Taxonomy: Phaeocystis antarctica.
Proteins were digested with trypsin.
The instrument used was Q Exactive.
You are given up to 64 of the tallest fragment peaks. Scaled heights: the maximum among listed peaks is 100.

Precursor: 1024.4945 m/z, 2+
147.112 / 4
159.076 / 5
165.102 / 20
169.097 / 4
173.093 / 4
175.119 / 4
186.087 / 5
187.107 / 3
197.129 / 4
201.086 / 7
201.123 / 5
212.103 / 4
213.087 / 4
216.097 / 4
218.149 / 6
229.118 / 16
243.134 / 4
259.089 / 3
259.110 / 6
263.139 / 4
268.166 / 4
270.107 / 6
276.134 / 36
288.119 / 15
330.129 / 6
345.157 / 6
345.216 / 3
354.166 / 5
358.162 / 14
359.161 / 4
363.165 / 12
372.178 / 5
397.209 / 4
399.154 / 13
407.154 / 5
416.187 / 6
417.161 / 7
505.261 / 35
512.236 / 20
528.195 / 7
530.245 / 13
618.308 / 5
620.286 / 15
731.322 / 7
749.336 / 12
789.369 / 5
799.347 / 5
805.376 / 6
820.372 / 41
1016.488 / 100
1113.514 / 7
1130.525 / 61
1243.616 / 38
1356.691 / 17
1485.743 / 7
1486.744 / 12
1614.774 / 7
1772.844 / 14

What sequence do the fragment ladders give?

The neutral mass calculated from the precursor m/z 1024.4945 and charge 2+ is 2046.974 Da.

y series, C-terminal end first, starting from the mass of water plus a proton (19.018):
y1 147.112: +128.094 = K
y2 218.149: +71.037 = A
y? 505.261: +287.112 = a gap consistent with T + W
y? 620.286: +115.025 = D
y? 749.336: +129.050 = E
y? 820.372: +71.036 = A
y? 1016.488: +196.116 = a gap consistent with P + V
y? 1130.525: +114.037 = N
y? 1243.616: +113.091 = L/I
y? 1356.691: +113.075 = L/I
y? 1485.743: +129.052 = E
y? 1614.774: +129.031 = E
y? 1772.844: +158.070 = a gap consistent with A + S, or G + T
MH+ exceeds the last y ion by 275.14, corresponding to a gap consistent with F + Q, or K + M(+15.99)

b ladder (N-terminus first), start = proton (1.007):
b2 276.134: +275.127 = a gap consistent with F + Q, or K + M(+15.99)
b3 363.165: +87.031 = S
b? 805.376: +442.211 = a gap of unknown composition

b 363.165 plus y 1614.774 differs from the neutral mass plus two protons by 71.05 = A

Partial sequence: [275.127]SAEELLN[196.116]AED[287.112]AK. I and L are not distinguished.

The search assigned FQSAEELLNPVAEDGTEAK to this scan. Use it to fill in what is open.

- FQ: calculated 275.127, observed 275.127
- PV: calculated 196.121, observed 196.116
- GTE: calculated 287.112, observed 287.112
Calculated mass 2046.975 Da; observed 2046.974 Da.

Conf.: almost certain, 99%
Marked peaks:
  147.112 y_1
  159.076 SA internal
  173.093 AE-CO internal
  197.129 PV internal
  201.086 AE internal
  201.123 y_2-NH3
  212.103 NP internal
  216.097 QS internal
  218.149 y_2
  243.134 EL internal
  259.110 b_2-NH3
  268.166 PVA internal
  270.107 SAE-H2O internal
  276.134 b_2
  288.119 SAE internal
  330.129 AEE internal
  345.157 b_3-H2O
  354.166 EEL-H2O internal
  363.165 b_3
  372.178 EEL internal
  397.209 PVAE internal
  416.187 b_4-H2O
  417.161 SAEE internal
  505.261 y_5
  512.236 PVAED internal
  620.286 y_6
  731.322 y_7-H2O
  749.336 y_7
  805.376 b_7
  820.372 y_8
  1016.488 y_10
  1113.514 y_11-NH3
  1130.525 y_11
  1243.616 y_12
  1356.691 y_13
  1485.743 y_14
  1486.744 y_14 13C
  1614.774 y_15
  1772.844 y_17